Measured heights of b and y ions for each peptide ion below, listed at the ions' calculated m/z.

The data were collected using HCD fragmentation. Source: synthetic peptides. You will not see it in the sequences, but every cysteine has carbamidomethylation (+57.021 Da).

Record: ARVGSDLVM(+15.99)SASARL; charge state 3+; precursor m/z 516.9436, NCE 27
> 132.102=30 <y1>
> 228.146=10 <b2>
> 288.203=20 <y2>
> 302.674=10 <y6++>
> 350.193=150 <b7++>
> 359.240=70 <y3>
> 376.192=250 <y7++>
> 399.727=120 <b8++>
> 425.726=60 <y8++>
> 446.272=350 <y4>
> 471.267=10 <b5>
> 473.245=150 <b9++>
> 517.309=599 <y5>
> 586.294=400 <b6>
> 604.341=809 <y6>
> 699.378=999 <b7>
> 709.364=20 <b14++>
> 751.377=609 <y7>
> 798.447=549 <b8>
> 850.445=30 <y8>
> 945.482=30 <b9>

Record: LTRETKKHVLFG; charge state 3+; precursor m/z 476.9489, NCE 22
> 223.108=350 <y2>
> 336.192=20 <y3>
> 429.264=40 <b7++>
> 465.282=120 <y8++>
> 497.793=20 <b8++>
> 500.283=70 <b4>
> 547.327=130 <b9++>
> 572.319=20 <y5>
> 603.870=999 <b10++>
> 658.378=20 <y11++>
> 677.404=60 <b11++>
> 700.414=10 <y6>

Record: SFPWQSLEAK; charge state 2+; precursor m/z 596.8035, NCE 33
> 147.113=80 <y1>
> 218.150=180 <y2>
> 235.108=90 <b2>
> 347.193=40 <y3>
> 431.227=20 <y7++>
> 460.277=50 <y4>
> 479.753=999 <y8++>
> 547.309=200 <y5>
> 553.287=20 <y9++>
> 675.367=420 <y6>
> 861.446=420 <y7>
> 958.499=500 <y8>

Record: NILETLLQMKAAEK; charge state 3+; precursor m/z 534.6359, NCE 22
> 228.134=160 <b2>
> 341.218=30 <b3>
> 459.758=10 <y8++>
> 516.299=10 <y9++>
> 566.823=60 <y10++>
> 631.345=170 <y11++>
> 687.887=999 <y12++>
> 744.429=10 <y13++>

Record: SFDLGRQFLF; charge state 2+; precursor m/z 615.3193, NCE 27
> 166.086=699 <y1>
> 235.108=500 <b2>
> 279.170=350 <y2>
> 350.135=789 <b3>
> 402.704=130 <b7++>
> 426.239=20 <y3>
> 440.756=20 <y7++>
> 463.219=60 <b4>
> 476.238=410 <b8++>
> 498.269=10 <y8++>
> 520.240=20 <b5>
> 532.780=180 <b9++>
> 554.297=20 <y4>
> 571.803=20 <y9++>
> 676.341=110 <b6>
> 710.398=50 <y5>
> 767.420=659 <y6>
> 804.400=270 <b7>
> 880.504=350 <y7>
> 951.468=999 <b8>
> 995.531=889 <y8>
> 1064.552=509 <b9>

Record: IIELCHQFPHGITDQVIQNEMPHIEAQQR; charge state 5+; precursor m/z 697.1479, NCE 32
> 175.119=70 <y1>
> 227.175=180 <b2>
> 303.178=30 <y2>
> 356.218=120 <b3>
> 431.236=40 <y3>
> 441.233=220 <y7++>
> 469.302=30 <b4>
> 489.759=549 <y8++>
> 502.273=220 <y4>
> 555.280=130 <y9++>
> 597.294=10 <b15+++>
> 619.801=80 <y10++>
> 629.333=20 <b5>
> 631.316=440 <y5>
> 638.319=100 <b10++>
> 666.830=190 <b11++>
> 676.822=320 <y11++>
> 717.360=10 <y18+++>
> 723.372=190 <b12++>
> 740.852=300 <y12++>
> 744.400=350 <y6>
> 766.392=90 <b6>
> 773.895=80 <b13++>
> 797.394=230 <y13++>
> 814.405=10 <y21+++>
> 831.409=569 <b14++>
> 846.928=20 <y14++>
> 881.459=280 <y7>
> 894.450=120 <b7>
> 895.438=999 <b15++>
> 944.972=300 <b16++>
> 978.512=959 <y8>
> 1001.514=30 <b17++>
> 1041.519=140 <b8>
> 1109.552=90 <y9>
> 1238.595=30 <y10>
> 1275.630=50 <b10>
> 1332.652=20 <b11>
> 1352.638=40 <y11>
> 1445.736=10 <b12>